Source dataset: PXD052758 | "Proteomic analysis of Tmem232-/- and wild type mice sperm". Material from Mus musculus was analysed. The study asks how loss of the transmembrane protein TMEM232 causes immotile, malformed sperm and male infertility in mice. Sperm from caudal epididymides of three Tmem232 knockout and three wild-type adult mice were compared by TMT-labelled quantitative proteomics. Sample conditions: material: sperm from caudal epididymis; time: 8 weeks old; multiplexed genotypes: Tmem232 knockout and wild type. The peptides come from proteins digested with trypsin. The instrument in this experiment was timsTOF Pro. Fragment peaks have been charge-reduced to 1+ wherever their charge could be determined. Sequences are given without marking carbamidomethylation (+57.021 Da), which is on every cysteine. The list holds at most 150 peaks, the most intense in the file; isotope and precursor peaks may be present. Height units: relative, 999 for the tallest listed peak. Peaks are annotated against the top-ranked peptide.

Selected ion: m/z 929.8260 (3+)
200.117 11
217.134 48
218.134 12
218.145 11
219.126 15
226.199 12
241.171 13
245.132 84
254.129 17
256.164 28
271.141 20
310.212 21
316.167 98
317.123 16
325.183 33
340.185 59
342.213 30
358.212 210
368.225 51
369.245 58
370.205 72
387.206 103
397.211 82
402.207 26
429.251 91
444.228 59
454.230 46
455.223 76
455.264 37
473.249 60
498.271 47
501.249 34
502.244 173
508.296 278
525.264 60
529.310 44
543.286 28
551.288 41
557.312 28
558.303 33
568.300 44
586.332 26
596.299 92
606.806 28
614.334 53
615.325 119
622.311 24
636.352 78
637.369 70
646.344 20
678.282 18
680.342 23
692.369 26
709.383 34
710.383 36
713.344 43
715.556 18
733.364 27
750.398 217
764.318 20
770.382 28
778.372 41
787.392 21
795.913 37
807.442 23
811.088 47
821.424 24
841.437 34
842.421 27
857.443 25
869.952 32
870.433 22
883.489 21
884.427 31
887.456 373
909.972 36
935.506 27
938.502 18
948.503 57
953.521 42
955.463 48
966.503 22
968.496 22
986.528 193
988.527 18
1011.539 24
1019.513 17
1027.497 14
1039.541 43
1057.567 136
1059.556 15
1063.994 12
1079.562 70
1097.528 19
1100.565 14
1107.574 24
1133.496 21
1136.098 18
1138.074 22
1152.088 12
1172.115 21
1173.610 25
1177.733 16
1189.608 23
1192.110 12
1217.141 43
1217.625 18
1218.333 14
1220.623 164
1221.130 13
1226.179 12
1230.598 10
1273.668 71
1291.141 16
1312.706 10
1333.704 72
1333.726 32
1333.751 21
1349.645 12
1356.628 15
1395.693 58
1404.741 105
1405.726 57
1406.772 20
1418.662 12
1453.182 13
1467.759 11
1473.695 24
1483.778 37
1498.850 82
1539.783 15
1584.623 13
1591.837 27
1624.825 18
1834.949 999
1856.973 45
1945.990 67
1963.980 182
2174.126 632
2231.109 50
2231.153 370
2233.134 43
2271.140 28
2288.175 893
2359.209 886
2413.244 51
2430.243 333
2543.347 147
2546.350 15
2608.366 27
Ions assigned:
y4+ 508.296
y5+ +Q 636.352
y6+ +N 750.398
y7+ +H 887.456
y7++ 444.228
y8+ +V 986.528
y9+ +A 1057.567
y10+ +Y 1220.623
y11+ +L 1333.704
y12+ +A 1404.741
y13++ +W 795.913
y15+ +PF 1834.949
y16+ +E 1963.980
y18+ +PL 2174.126
y19+ +G 2231.153
y20+ +G 2288.175
y21+ +A 2359.209
y22+ +A 2430.243
y23+ +L 2543.347
b2+ +LM 245.132
b3+ +L 358.212
b4+ +A 429.251
b6+ +AG 557.312
b7+ +G 614.334
b10+ +PLE 953.521
b19++ 1019.513
y6-NH3+ 733.364
y7-NH3+ 870.433
y13-NH3++ 787.392
y16-H2O+ 1945.990
y19-NH3++ 1107.574
y20-NH3+ 2271.140
y22-NH3+ 2413.244
b10-H2O+ 935.506
a2+ 217.134
internal-LAA 256.164
internal-MLA 316.167
internal-PLE 340.185
internal-MLAA 387.206
internal-PFWA 502.244
internal-PFWAL 615.325
internal-PLEPFW 770.382
Proposed peptide: LMLAAGGPLEPFWALYAVHNQPHVR
Confidence: 0.99
Backbone bonds with an ion: 18 of 24; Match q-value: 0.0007; From protein: Sulfite oxidase, mitochondrial (Suox, Q8R086); Position in protein: 126-150